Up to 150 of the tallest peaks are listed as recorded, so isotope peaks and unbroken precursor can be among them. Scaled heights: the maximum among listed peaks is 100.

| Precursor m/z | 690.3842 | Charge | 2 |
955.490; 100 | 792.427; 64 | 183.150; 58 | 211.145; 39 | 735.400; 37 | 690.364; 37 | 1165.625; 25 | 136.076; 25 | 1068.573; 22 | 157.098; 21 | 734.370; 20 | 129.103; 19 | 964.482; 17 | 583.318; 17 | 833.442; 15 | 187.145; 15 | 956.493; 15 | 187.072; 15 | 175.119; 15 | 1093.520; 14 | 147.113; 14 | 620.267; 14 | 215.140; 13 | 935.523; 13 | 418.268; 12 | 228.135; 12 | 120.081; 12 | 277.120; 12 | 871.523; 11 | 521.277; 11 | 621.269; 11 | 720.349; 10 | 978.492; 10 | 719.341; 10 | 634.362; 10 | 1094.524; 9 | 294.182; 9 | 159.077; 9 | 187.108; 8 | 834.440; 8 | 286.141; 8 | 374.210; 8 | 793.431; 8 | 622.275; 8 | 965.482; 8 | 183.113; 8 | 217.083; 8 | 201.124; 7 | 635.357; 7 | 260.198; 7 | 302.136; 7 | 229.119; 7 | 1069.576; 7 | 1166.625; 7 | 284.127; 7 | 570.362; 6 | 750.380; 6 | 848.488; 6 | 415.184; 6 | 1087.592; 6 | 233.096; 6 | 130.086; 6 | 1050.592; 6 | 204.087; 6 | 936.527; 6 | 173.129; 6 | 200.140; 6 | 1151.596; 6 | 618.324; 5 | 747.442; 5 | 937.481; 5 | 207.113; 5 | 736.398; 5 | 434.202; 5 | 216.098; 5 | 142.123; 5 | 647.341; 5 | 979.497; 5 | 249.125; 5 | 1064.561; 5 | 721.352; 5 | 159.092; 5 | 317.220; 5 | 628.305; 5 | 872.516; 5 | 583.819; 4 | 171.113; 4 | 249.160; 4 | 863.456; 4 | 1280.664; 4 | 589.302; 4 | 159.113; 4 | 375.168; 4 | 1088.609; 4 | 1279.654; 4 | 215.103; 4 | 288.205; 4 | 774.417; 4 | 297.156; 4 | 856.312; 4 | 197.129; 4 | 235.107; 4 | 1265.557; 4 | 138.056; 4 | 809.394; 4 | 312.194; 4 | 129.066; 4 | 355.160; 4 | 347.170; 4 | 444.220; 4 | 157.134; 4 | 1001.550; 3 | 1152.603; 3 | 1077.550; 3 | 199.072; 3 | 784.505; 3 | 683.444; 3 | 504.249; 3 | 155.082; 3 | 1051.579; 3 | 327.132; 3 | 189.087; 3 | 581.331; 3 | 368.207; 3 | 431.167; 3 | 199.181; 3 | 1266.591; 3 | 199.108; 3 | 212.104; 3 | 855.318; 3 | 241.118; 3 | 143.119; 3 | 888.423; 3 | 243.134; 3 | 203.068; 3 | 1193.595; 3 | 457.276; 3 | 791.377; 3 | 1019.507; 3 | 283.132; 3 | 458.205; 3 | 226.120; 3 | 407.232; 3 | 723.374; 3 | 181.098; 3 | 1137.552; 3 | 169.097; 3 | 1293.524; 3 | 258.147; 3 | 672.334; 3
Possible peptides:
- LTPLYGPGYTGLK (confidence 99%)
Formula: C66H102N14O18
Calculated mass: 1378.7497 Da
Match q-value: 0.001
Neutral mass: 1378.754 Da
Residues the ladder does not order: L1-T2, P7-G8
Explained peaks:
mz,ion
955.49,y9
792.43,y8
735.40,y7
1165.63,y11
136.08,Imm-Y
1068.57,y10
129.10,y1-H2O
583.32,y11^2
187.15,a2
956.49,y9 isotope
147.11,y1
215.14,b2
418.27,y4
294.18,b3-H2O
374.21,internal-PLY
793.43,y8 isotope
260.20,y2
1069.58,y10 isotope
1166.63,y11 isotope
130.09,y1-NH3
937.48,y9-H2O
736.40,y7 isotope
317.22,y3
583.82,y11^2 isotope
589.30,internal-PGYTGL
375.17,internal-YGPG
774.42,y8-H2O
197.13,b2-H2O
312.19,b3
581.33,y5
368.21,y7^2
212.10,internal-GPG
Probably mixed in: VGASESTLLNM[Oxidation]LK (2+, m/z 689.87): b2 157.10, b3 228.14, y3 407.23, y4 521.28, y5 634.36, y6 747.44, y7 848.49, y8 935.52, y10 1151.60, y12 1279.65

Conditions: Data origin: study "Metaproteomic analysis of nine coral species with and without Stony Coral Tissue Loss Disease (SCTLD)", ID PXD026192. Digest: trypsin. The instrument in this experiment was Orbitrap Fusion Lumos.